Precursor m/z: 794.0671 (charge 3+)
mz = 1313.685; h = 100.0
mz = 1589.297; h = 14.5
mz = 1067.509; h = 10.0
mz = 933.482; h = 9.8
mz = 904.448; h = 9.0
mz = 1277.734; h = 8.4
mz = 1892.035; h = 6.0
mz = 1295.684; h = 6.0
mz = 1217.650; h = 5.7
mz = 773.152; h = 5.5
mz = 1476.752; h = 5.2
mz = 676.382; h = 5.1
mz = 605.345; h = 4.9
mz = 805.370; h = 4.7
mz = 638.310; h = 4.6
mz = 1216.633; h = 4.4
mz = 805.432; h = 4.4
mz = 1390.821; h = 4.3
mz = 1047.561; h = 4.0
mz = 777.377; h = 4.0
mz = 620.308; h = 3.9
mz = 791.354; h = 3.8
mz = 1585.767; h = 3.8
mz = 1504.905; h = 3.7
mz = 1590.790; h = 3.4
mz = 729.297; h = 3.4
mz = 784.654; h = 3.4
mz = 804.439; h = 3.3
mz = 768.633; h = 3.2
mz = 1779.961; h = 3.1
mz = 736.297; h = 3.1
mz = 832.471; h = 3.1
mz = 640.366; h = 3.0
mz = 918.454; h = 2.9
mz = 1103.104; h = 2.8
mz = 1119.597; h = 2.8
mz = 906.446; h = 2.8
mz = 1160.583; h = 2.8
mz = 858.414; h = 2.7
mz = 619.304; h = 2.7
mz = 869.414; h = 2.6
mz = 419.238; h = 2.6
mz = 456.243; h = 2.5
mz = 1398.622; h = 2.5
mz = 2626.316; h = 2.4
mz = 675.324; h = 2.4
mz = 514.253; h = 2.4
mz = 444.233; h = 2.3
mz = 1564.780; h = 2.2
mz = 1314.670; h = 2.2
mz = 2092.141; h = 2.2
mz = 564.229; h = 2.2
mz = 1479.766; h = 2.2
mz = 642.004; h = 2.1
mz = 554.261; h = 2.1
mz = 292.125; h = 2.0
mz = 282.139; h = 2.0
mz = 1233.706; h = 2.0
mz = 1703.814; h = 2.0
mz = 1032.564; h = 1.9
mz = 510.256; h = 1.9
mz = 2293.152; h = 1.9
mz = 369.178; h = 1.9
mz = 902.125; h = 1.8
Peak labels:
b2+	292.125
y3+	419.238
internal QVLD	456.243
internal PPSVE	510.256
y5+	605.345
b5+	619.304
internal PPSVEQ	638.310
y6+	676.382
a7+	777.377
y7+	804.439
b7+	805.370
b8+	904.448
y8+	933.482
y9+	1032.564
b9+	1067.509
y10+	1119.597
y11+	1216.633
y12-H2O+	1295.684
y12+	1313.685
y13+	1476.752
Peptide: YQVLDGEVYPPSVEQASVLMR [99%]
Calculated monoisotopic mass: 2379.1780 Da
Cleavages seen: 13 of 20
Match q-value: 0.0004
From protein: Prostaglandin G/H synthase 1 (Ptgs1, P22437)
Residues the ladder does not order: Y1-Q2, V3-D5, G6-E7, S17-V18, L19-R21

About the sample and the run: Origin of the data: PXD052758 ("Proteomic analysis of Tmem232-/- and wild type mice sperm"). Sample organism: Mus musculus. Conditions of this sample: material: sperm from caudal epididymis; time: 8 weeks old; multiplexed genotypes: Tmem232 knockout and wild type. Enzyme used for proteolysis: trypsin. Measurements were performed with timsTOF Pro as the instrument. These are deconvoluted peaks, so an ion of higher charge, the precursor included, can appear at its 1+ m/z.